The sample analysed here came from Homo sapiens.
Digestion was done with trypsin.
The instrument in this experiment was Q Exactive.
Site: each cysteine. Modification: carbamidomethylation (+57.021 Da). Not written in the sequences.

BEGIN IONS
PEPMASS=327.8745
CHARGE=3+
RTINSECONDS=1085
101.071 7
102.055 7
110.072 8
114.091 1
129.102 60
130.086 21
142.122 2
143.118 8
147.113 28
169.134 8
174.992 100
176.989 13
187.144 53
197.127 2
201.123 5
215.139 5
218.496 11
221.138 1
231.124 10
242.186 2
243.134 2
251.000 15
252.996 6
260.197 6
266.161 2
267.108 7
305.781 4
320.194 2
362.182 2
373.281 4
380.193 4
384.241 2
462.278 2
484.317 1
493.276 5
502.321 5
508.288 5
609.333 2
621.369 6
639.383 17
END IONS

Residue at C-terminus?
K, lysine.

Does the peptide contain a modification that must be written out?
No, there is none to report.

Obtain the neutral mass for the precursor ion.
Computed: 980.602 Da. Method: (m/z − 1.00728) × 3.

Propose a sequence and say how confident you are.
TIKHELLK
Conf.: confident

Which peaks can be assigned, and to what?
147.113: y1 | 260.197: y2 | 373.281: y3 | 187.144: y3++ | 502.321: y4 | 639.383: y5 | 320.194: y5++ | 384.241: y6++ | 215.139: b2 | 609.333: b5 | 129.102: y1-H2O | 130.086: y1-NH3 | 242.186: y2-H2O | 484.317: y4-H2O | 621.369: y5-H2O | 197.127: b2-H2O | 462.278: b4-H2O | 362.182: int HEL-H2O | 380.193: int HEL | 493.276: int HELL | 508.288: int IKHE | 102.055: immonium E | 110.072: immonium H